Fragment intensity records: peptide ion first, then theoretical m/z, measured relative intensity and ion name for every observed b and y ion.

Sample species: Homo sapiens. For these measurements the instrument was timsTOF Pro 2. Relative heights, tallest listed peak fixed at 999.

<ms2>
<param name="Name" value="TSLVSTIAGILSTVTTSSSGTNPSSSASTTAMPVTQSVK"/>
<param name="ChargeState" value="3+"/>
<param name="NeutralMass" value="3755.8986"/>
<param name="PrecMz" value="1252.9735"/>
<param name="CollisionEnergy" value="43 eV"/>
<mz>401.2395 461.2718 562.3195 702.4033 758.4407 773.4404 839.9194 889.4811 943.5459 960.5183 1019.4915 1056.6299 1106.5236 1162.6136 1307.6293 1492.7401 1494.7468 1581.7788</mz>
<intensity>634 999 573 731 414 219 207 402 560 426 840 634 877 573 695 975 767 341</intensity>
<label>"b4" "y4" "y5" "b7" "y7" "b8" "y17^2" "y8" "b10" "y9" "y21^2" "b11" "y23^2" "y11" "y27^2" "y31^2" "y15" "y16"</label>
</ms2>

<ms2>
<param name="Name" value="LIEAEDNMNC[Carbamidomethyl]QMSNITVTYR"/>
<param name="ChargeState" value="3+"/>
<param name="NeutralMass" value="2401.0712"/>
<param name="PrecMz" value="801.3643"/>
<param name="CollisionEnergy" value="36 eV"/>
<mz>227.1754 338.1823 356.2180 427.2551 439.2299 538.2984 556.2977 639.3461 671.3246 686.8210 752.4301 785.3676 866.4730 916.4081 953.5051 988.4189 1023.9375 1030.4509 1084.5455 1190.4817 1212.6041 1318.5402</mz>
<intensity>415 309 473 517 405 507 246 999 164 531 328 314 290 217 758 584 222 290 183 145 130 198</intensity>
<label>"b2" "y2" "b3" "b4" "y3" "y4" "b5" "y5" "b6" "y11^2" "y6" "b7" "y7" "b8" "y8" "y16^2" "y17^2" "b9" "y9" "b10" "y10" "b11"</label>
</ms2>

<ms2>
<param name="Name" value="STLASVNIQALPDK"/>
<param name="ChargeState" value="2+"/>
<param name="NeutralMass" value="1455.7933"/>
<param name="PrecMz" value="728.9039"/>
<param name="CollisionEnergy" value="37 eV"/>
<mz>359.1925 373.2082 460.2402 472.2766 671.3723 784.4564 786.4356 898.4993 985.5313 997.5677 1084.5997 1155.6368 1268.7208</mz>
<intensity>669 97 534 514 543 766 727 844 242 921 999 456 97</intensity>
<label>"y3" "b4" "b5" "y4" "y6" "y7" "b8" "y8" "b10" "y9" "y10" "y11" "y12"</label>
</ms2>